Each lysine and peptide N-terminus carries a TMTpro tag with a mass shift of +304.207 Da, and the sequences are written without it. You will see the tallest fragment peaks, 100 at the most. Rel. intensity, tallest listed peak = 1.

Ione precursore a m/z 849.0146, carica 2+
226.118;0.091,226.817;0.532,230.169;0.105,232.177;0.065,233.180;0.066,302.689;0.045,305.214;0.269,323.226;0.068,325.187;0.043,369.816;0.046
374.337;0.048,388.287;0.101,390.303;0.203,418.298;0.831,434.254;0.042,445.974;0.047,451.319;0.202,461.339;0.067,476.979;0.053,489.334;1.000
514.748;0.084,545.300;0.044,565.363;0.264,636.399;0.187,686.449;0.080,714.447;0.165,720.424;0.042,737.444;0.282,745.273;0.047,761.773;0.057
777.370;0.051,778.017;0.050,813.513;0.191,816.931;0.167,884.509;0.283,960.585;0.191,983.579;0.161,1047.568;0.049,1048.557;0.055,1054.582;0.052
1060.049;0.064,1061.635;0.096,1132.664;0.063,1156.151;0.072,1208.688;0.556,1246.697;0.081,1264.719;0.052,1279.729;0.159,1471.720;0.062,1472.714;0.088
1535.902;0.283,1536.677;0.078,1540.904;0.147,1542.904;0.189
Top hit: LAPQVFTANK (99%)
Modified residues: only the fixed ones
Elemental formula: C66[13C]14H131N15[15N]4O20
Mass error: -1.3 ppm
Explained intensity: 66%
Taxon: Bdellovibrio bacteriovorus
Residues whose order the peaks leave open: P3-Q4
Assigned peaks: [(451.319, "y1"), (565.363, "y2"), (636.399, "y3"), (737.444, "y4"), (884.509, "y5"), (983.579, "y6"), (1208.688, "y8"), (1279.729, "y9"), (418.298, "b1"), (489.334, "b2"), (714.447, "b4"), (813.513, "b5"), (960.585, "b6"), (1061.635, "b7"), (1132.664, "b8"), (1246.697, "b9"), (720.424, "y4-NH3"), (434.254, "y5-NH3^2+"), (390.303, "a1"), (461.339, "a2"), (686.449, "a4"), (226.118, "int(PQ)"), (325.187, "int(PQV)"), (305.214, "tag ion")]

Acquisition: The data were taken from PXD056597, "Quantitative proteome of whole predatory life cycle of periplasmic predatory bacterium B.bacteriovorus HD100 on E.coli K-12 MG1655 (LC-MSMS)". This sample is of Bdellovibrio bacteriovorus HD100 origin. Conditions of this sample: strain: HD100 and K-12 MG1655; material: cell pellet; genotype: wild type; medium: Ca/HEPES buffer. Enzyme: trypsin. Mass spectrometer used: Orbitrap Fusion Lumos.